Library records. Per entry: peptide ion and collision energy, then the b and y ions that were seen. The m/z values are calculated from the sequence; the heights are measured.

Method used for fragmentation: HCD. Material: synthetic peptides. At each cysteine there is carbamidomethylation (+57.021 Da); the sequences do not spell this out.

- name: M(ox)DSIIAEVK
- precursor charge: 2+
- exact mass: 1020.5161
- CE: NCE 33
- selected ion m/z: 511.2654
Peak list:
[147.113,100] (y1+);
[246.181,87] (y2+);
[263.070,72] (b2+);
[350.102,28] (b3+);
[375.224,18] (y3+);
[446.261,83] (y4+);
[463.186,7] (b4+);
[559.345,96] (y5+);
[672.429,39] (y6+);
[759.461,54] (y7+);
[874.488,29] (y8+)

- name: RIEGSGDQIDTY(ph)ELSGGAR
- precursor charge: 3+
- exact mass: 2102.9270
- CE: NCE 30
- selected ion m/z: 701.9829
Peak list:
[175.119,14] (y1+);
[270.192,4] (b2+);
[358.172,13] (b7++);
[360.199,40] (y4+);
[399.235,18] (b3+);
[422.201,5] (b8++);
[447.231,66] (y5+);
[478.743,7] (b9++);
[517.221,24] (y9++);
[543.289,7] (b5+);
[560.315,32] (y6+);
[586.781,4] (b11++);
[600.310,7] (b6+);
[689.358,43] (y7+);
[715.337,65] (b7+);
[843.396,100] (b8+);
[932.387,43] (y8+);
[956.480,46] (b9+);
[1033.435,39] (y9+);
[1071.506,35] (b10+);
[1148.462,66] (y10+);
[1261.546,7] (y11+)

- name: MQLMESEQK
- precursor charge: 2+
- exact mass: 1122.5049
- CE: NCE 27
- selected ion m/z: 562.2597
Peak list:
[147.113,4] (y1+);
[260.106,69] (b2+);
[275.171,7] (y2+);
[373.190,19] (b3+);
[376.168,1] (y6++);
[404.214,2] (y3+);
[491.246,13] (y4+);
[496.740,5] (y8++);
[504.231,2] (b4+);
[620.289,18] (y5+);
[751.329,42] (y6+);
[864.413,100] (y7+);
[992.472,10] (y8+)

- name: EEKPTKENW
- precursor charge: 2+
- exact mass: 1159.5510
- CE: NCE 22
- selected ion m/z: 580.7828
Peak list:
[205.097,11] (y1+);
[259.092,11] (b2+);
[319.140,11] (y2+);
[387.187,11] (b3+);
[451.740,44] (y7++);
[478.738,22] (b8++);
[516.261,33] (y8++);
[774.378,100] (y6+);
[902.473,11] (y7+);
[956.468,6] (b8+)

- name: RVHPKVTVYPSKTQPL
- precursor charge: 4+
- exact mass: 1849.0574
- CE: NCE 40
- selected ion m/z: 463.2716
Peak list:
[132.102,19] (y1+);
[197.121,10] (b3++);
[229.155,63] (y2+);
[245.648,2] (b4++);
[256.177,9] (b2+);
[309.695,18] (b5++);
[357.213,2] (y3+);
[359.230,21] (b6++);
[385.724,8] (y7++);
[393.236,100] (b3+);
[409.753,17] (b7++);
[459.288,19] (b8++);
[490.288,6] (b4+);
[532.303,2] (y14+++);
[540.819,10] (b9++);
[541.311,8] (b14+++);
[586.356,3] (y5+);
[589.346,7] (b10++);
[618.383,11] (b5+);
[673.388,7] (y6+);
[717.452,7] (b6+);
[729.422,2] (y13++);
[770.441,9] (y7+);
[818.500,3] (b7+);
[917.568,2] (b8+);
[1080.631,3] (b9+)

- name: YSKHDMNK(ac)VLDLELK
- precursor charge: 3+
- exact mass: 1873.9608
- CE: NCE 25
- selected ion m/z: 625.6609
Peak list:
[147.113,10] (y1+);
[251.103,2] (b2+);
[260.197,26] (y2+);
[365.721,2] (y6++);
[381.666,3] (b6++);
[389.239,3] (y3+);
[415.255,2] (y7++);
[438.687,3] (b7++);
[500.308,8] (y8++);
[502.324,20] (y4+);
[516.257,2] (b4+);
[523.740,57] (b8++);
[557.329,10] (y9++);
[573.274,68] (b9++);
[617.350,27] (y5+);
[622.850,8] (y10++);
[629.816,12] (b10++);
[631.283,9] (b5+);
[687.330,28] (b11++);
[730.435,100] (y6+);
[743.872,11] (b12++);
[748.893,7] (y12++);
[762.324,7] (b6+);
[808.393,41] (b13++);
[812.940,9] (y13++);
[829.503,47] (y7+);
[856.456,17] (y14++);
[864.935,10] (b14++);
[876.367,11] (b7+);
[999.608,7] (y8+);
[1046.472,3] (b8+);
[1113.651,3] (y9+);
[1145.541,2] (b9+)

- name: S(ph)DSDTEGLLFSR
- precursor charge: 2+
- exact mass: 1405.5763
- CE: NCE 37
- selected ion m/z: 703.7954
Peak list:
[175.119,62] (y1+);
[262.151,38] (y2+);
[409.219,59] (y3+);
[522.303,56] (y4+);
[635.388,13] (y5+);
[692.409,100] (y6+);
[821.452,64] (y7+);
[922.499,58] (y8+);
[1037.526,20] (y9+);
[1124.558,14] (y10+)

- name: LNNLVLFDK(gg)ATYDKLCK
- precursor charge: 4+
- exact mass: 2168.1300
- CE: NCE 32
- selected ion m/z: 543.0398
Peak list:
[147.113,22] (y1+);
[228.134,52] (b2+);
[307.143,30] (y2+);
[342.177,62] (b3+);
[413.710,4] (y6++);
[420.228,19] (y3+);
[455.261,35] (b4+);
[464.234,6] (y7++);
[499.752,10] (y8++);
[501.582,12] (y11+++);
[539.276,9] (y12+++);
[548.323,24] (y4+);
[554.330,18] (b5+);
[620.821,32] (y9++);
[663.349,22] (y5+);
[678.335,50] (y10++);
[751.869,100] (y11++);
[808.411,92] (y12++);
[826.413,22] (y6+);
[857.945,36] (y13++);
[914.487,7] (y14++);
[927.460,33] (y7+);
[998.498,40] (y8+)

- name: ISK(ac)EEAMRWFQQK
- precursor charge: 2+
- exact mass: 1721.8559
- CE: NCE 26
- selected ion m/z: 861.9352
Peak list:
[147.113,39] (y1+);
[275.171,42] (y2+);
[403.230,35] (y3+);
[500.271,28] (b4+);
[550.298,38] (y4+);
[724.853,35] (b11++);
[761.877,81] (y11++);
[805.393,99] (y12++);
[987.493,32] (b8+);
[1023.519,36] (y7+);
[1223.599,32] (y9+);
[1320.641,81] (b10+);
[1448.699,100] (b11+)

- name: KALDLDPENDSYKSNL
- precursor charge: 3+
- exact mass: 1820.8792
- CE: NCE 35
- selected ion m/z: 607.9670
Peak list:
[132.102,11] (y1+);
[200.139,5] (b2+);
[246.145,3] (y2+);
[313.223,12] (b3+);
[333.177,3] (y3+);
[377.211,4] (b7++);
[428.250,22] (b4+);
[461.272,20] (y4+);
[541.334,23] (b5+);
[583.770,5] (y10++);
[624.335,12] (y5+);
[656.361,100] (b6+);
[711.367,14] (y6+);
[753.414,4] (b7+);
[826.394,7] (y7+);
[882.457,16] (b8+);
[940.437,9] (y8+);
[996.500,1] (b9+);
[1111.527,1] (b10+);
[1198.559,1] (b11+);
[1361.622,1] (b12+)

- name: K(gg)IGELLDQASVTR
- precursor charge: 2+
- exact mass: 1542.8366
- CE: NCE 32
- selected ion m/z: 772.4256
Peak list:
[175.119,5] (y1+);
[276.167,4] (y2+);
[356.229,12] (b2+);
[375.235,2] (y3+);
[413.251,3] (b3+);
[462.267,6] (y4+);
[533.304,6] (y5+);
[542.293,4] (b4+);
[655.377,4] (b5+);
[661.363,19] (y6+);
[768.461,2] (b6+);
[776.390,18] (y7+);
[883.488,2] (b7+);
[889.474,21] (y8+);
[1002.558,22] (y9+);
[1131.600,8] (y10+);
[1188.622,100] (y11+);
[1301.706,13] (y12+)

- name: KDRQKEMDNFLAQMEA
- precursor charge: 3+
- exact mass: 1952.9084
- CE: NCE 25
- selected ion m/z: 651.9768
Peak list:
[219.098,8] (y2+);
[244.129,1] (b2+);
[350.138,8] (y3+);
[478.197,1] (y4+);
[516.251,2] (b8++);
[573.272,3] (b9++);
[646.806,10] (b10++);
[703.348,25] (b11++);
[738.867,32] (b12++);
[802.896,100] (b13++);
[868.416,55] (b14++);
[932.938,7] (b15++)